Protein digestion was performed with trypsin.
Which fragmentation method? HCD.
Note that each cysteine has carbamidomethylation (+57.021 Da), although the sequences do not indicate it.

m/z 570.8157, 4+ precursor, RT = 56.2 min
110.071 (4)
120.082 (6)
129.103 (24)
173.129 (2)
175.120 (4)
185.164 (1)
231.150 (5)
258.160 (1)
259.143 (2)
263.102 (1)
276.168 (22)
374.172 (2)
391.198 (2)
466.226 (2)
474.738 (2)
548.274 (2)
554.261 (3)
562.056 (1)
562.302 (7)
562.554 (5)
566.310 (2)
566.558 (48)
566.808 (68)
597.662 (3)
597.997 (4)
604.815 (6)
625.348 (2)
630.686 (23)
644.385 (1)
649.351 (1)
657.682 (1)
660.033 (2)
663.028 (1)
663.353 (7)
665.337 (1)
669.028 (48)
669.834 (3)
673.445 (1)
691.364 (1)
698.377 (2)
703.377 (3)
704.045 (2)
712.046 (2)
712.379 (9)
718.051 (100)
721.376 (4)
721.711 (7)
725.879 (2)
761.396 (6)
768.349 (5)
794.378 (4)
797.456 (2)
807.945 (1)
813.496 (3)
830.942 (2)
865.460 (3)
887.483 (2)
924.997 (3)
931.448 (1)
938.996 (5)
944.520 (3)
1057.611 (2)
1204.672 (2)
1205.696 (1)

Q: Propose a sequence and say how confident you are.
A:
1. KFDVLRAIELFHSYRETR - 0.99

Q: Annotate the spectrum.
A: {"110.071": "immonium H", "120.082": "immonium F", "175.120": "y1", "258.160": "b2-H2O", "259.143": "b2-NH3", "263.102": "int. FD", "374.172": "b3-NH3", "391.198": "b3", "466.226": "y7-NH3(2+)", "474.738": "y7(2+)", "548.274": "y8(2+)", "566.310": "precursor-H2O(4+)", "566.558": "precursor-NH3(4+)", "566.808": "precursor-NH3(4+) M+1", "597.662": "y14(3+)", "597.997": "y14(3+) M+1", "604.815": "y9(2+)", "630.686": "y15(3+)", "669.028": "b16(3+)", "718.051": "y17(3+)", "725.879": "y11(2+)", "761.396": "y12(2+)", "794.378": "y6-NH3", "830.942": "y13-NH3(2+)", "887.483": "y14-NH3(2+)", "931.448": "y7-NH3"}

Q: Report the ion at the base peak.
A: m/z 718.051 = y17(3+); the last 17 residues (FDVLRAIELFHSYRETR), charge 3+.